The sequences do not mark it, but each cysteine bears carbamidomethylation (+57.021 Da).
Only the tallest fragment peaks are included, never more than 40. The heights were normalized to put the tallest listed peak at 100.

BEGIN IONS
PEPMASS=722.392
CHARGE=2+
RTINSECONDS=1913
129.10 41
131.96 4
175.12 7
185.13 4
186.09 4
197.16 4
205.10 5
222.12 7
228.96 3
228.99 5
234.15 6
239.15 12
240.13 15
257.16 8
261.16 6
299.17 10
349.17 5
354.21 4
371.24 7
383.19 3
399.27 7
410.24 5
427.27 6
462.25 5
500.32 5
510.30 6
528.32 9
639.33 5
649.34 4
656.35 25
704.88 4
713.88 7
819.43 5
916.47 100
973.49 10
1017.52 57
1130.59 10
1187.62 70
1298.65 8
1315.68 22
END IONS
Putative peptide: KQGITPYPGMPVR (confidence 99%)
Mods: none; Molecular formula: C65H106N18O17S; Bonds covered: 7 of 12; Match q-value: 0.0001; Neutral mass: 1442.769 Da; Residues the ladder does not order: G3-I4, P6-Y7, P8-M10, P11-V12
Peak annotations: {"175.12": "y1", "186.09": "QG internal", "239.15": "b2-H2O", "240.13": "b2-NH3", "257.16": "b2", "299.17": "QGI internal", "354.21": "y3-NH3", "371.24": "y3", "399.27": "a4", "410.24": "b4-NH3", "427.27": "b4", "500.32": "a5", "510.30": "b5-H2O", "528.32": "b5", "639.33": "y6-NH3", "649.34": "y12-H2O²⁺", "656.35": "y6", "713.88": "precursor-NH3²⁺", "916.47": "y8", "1017.52": "y9", "1187.62": "y11", "1298.65": "y12-NH3", "1315.68": "y12"}

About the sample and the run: Experimental condition: organism: Metallosphaera javensis; material: whole cells; treatment: none (host monoculture). Digestion enzyme: trypsin. Setup: Orbitrap Exploris 480, HCD.